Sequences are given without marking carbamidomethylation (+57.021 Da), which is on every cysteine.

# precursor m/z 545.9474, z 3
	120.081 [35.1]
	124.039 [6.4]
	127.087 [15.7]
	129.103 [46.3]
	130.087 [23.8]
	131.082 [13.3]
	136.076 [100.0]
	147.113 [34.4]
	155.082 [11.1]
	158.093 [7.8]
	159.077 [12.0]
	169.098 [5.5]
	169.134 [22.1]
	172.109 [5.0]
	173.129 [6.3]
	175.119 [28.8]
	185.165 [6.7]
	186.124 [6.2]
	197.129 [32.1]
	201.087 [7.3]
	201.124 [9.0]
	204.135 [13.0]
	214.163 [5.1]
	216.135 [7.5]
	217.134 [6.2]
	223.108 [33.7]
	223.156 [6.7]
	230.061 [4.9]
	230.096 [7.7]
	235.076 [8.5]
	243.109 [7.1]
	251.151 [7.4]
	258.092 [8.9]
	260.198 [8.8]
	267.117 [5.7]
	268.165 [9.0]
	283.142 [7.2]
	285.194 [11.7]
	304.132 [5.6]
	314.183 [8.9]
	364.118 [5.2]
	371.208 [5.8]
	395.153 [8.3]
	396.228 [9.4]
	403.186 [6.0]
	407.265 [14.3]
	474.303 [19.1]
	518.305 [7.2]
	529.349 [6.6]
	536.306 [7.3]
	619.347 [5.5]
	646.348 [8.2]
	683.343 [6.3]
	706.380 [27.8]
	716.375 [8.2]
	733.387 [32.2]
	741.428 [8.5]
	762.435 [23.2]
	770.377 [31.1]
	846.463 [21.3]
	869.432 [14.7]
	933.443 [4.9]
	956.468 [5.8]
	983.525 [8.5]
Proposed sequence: [+26.0157]-LGAQPCHLSGDSLVR
P(correct): 85%
Matched intensity: 22%
Cleavages seen: 9 of 14
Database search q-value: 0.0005
Protein match: CTP synthase (pyrG, B4EUF6)
Protein positions: 441-455
Fragment annotation: {"y1-NH3": 158.093, "a2": 169.134, "y1": 175.119, "b2": 197.129, "b3": 268.165, "b4": 396.228, "y4": 474.303, "y6": 646.348, "y7": 733.387, "y8": 846.463, "y9": 983.525}

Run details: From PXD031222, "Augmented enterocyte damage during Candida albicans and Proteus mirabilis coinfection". The study covers Candida albicans and Proteus mirabilis HI4320. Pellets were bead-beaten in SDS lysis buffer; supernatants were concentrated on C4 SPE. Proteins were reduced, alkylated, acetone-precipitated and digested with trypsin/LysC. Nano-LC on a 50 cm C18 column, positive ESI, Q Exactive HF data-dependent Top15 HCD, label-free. Sample conditions: strain: HI4320; medium: KBM cell culture medium; treatment: none (unconditioned medium); time: 5 h. Enzyme used for proteolysis: trypsin. MS/MS acquired on Q Exactive HF.